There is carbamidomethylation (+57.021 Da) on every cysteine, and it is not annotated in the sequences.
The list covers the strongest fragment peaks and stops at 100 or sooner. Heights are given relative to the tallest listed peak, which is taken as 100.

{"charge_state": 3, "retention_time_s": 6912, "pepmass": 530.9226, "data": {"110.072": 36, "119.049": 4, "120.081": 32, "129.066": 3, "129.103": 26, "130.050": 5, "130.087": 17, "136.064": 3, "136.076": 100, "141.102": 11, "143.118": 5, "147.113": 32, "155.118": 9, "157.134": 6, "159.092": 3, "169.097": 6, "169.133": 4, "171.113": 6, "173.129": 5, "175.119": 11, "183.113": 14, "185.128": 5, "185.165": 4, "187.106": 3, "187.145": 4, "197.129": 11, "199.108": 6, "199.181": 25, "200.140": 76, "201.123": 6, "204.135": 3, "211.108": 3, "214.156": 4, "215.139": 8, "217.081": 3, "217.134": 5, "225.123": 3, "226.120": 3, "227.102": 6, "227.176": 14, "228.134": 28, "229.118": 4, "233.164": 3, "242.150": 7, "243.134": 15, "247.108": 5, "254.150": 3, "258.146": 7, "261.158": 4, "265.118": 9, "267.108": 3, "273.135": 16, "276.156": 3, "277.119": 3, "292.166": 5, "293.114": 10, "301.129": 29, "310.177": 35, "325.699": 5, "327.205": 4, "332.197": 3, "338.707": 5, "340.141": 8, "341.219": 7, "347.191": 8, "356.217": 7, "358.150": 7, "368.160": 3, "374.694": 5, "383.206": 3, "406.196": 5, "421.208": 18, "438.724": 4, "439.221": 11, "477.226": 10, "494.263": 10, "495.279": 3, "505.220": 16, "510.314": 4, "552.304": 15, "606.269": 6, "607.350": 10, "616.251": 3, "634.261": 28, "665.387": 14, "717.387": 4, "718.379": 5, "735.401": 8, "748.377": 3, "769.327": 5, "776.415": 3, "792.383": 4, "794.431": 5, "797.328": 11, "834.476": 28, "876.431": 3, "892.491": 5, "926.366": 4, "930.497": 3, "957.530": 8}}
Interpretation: HYGFEYELIEYK
Assignment confidence: 0.99
Other candidates: n/a
Share of listed intensity explained: 57%
Bond coverage: 10 of 11
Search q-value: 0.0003
Protein's organism: Caenorhabditis elegans
Stretches of unproven order: H1-Y2
Interpreted peaks: y1 at 147.113, y2 at 310.177, y3 at 439.221, y4 at 552.304, y5 at 665.387, y6 at 794.431, b2 at 301.129, b3 at 358.150, b4 at 505.220, b5 at 634.261, b6 at 797.328, b7 at 926.366, y1-H2O at 129.103, y1-NH3 at 130.087, y2-H2O at 292.166, y3-H2O at 421.208, y3-H2O^2 at 211.108, y6-H2O at 776.415, b3-H2O at 340.141, b5-H2O at 616.251, a2 at 273.135, a4 at 477.226, a5 at 606.269, a6 at 769.327, internal LI-CO at 199.181, internal EL-CO at 215.139, internal EL-H2O at 225.123, internal LI at 227.176, internal EL at 243.134, internal EY-CO at 265.118, internal FE at 277.119, internal EY at 293.114, internal ELI at 356.217, internal YGF at 368.160, internal YEL at 406.196, immonium H at 110.072, immonium F at 120.081, immonium Y at 136.076

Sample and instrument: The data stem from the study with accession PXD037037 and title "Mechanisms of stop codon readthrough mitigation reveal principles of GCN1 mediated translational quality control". Species listed for the study: Caenorhabditis elegans and Homo sapiens. enzyme=trypsin. The instrument was Q Exactive HF, and the fragmentation method was HCD.